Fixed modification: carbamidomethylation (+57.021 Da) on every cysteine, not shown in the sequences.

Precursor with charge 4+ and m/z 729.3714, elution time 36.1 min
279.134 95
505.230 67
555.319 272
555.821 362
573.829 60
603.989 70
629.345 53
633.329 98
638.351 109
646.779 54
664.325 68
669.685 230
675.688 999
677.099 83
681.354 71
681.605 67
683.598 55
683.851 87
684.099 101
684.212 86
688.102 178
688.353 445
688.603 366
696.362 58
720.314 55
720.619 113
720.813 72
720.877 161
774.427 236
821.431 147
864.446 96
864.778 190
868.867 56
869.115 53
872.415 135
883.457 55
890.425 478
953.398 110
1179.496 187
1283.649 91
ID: HGRGGTVGRGGGPTHIAIQSQPPGSVEGTF [weak]
Neutral mass: 2913.456 Da
Ion assignments:
603.989 b19³⁺
675.688 b21³⁺
683.851 b15-H2O²⁺
821.431 b26³⁺
864.446 b27³⁺
864.778 b27³⁺+i
872.415 y9-H2O
883.457 b28³⁺
890.425 y9

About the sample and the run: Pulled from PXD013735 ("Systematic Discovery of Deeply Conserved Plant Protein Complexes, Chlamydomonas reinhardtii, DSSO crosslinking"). The sample derives from Chlamydomonas reinhardtii. Experimental condition: run type: fraction series; strain: UTEX 90; material: whole-cell native extract; treatment: DSSO crosslinking (0.5 mM, 1 hour); extract: size exclusion chromatography fraction of native extract; fraction: SEC fraction 15. The digesting enzyme was chymotrypsin. Note that the data were acquired on Orbitrap Fusion Lumos with CID fragmentation.